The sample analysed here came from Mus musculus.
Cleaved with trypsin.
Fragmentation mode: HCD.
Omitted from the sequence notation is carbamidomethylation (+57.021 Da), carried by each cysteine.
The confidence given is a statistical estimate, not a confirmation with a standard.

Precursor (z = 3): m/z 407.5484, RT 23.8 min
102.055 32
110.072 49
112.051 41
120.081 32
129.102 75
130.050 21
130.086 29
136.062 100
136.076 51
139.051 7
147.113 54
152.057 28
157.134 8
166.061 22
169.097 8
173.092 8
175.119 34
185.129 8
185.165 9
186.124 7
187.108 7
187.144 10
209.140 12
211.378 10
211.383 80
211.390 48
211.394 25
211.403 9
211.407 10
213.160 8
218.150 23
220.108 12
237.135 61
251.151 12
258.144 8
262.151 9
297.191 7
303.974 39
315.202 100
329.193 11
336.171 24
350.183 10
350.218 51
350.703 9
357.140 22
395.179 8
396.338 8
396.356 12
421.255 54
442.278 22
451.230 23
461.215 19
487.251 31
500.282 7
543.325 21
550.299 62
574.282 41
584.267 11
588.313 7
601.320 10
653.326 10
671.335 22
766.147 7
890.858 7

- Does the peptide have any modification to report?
  None to report.

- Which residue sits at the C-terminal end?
  Lysine (K)

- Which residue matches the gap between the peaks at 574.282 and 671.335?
  The observed gap, 97.053, agrees with the residue mass of proline (P), 97.053.

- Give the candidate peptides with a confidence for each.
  {"VHLAEPSGDPAK": "99%"}

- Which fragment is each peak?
  147.113 [y1], 218.150 [y2], 315.202 [y3], 487.251 [y5], 574.282 [y6], 671.335 [y7], 336.171 [y7++], 237.135 [b2], 350.218 [b3], 421.255 [b4], 550.299 [b5], 129.102 [y1-H2O], 130.086 [y1-NH3], 297.191 [y3-H2O], 653.326 [y7-H2O], 209.140 [a2], 357.140 [int PSGD], 451.230 [int HLAE], 102.055 [imm. E], 110.072 [imm. H]

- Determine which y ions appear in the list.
  y1, y2, y3, y5, y6 and y7.